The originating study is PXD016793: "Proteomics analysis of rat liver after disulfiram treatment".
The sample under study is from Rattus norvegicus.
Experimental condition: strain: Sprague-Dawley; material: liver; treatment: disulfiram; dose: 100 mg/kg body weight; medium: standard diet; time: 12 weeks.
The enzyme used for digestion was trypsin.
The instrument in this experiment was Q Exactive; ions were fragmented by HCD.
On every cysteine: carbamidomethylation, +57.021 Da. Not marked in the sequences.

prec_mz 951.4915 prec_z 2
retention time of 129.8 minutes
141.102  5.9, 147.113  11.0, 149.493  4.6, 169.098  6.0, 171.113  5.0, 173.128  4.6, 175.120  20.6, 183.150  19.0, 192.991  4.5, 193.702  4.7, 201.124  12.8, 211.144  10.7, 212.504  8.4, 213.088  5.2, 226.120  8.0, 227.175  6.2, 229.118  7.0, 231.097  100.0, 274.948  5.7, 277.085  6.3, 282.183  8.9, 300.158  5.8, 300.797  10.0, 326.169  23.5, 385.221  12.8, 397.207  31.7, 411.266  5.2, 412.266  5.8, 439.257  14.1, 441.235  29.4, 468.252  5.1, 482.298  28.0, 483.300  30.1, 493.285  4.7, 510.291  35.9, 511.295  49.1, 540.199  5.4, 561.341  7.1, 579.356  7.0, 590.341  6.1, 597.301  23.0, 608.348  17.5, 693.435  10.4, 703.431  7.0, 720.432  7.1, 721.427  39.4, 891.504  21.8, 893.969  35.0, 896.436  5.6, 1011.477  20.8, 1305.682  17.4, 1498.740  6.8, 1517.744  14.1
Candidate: DLRPDEVADLFQVTQR
Estimated confidence: very high
Chemical formula: C82H132N24O28
Mass error: +2.2 ppm
Explained intensity: 24%
Bond coverage: 8 of 15
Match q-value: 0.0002
Protein's organism: Rattus norvegicus
Stretches of unproven order: P4-D5, E6-A8, L10-V13, T14-Q15
Peaks accounted for:
175.120,y1
891.504,y7
1305.682,y11
1517.744,y13
893.969,y15++
229.118,b2
385.221,b3
597.301,b5
896.436,b8
1011.477,b9
1498.740,b13
201.124,a2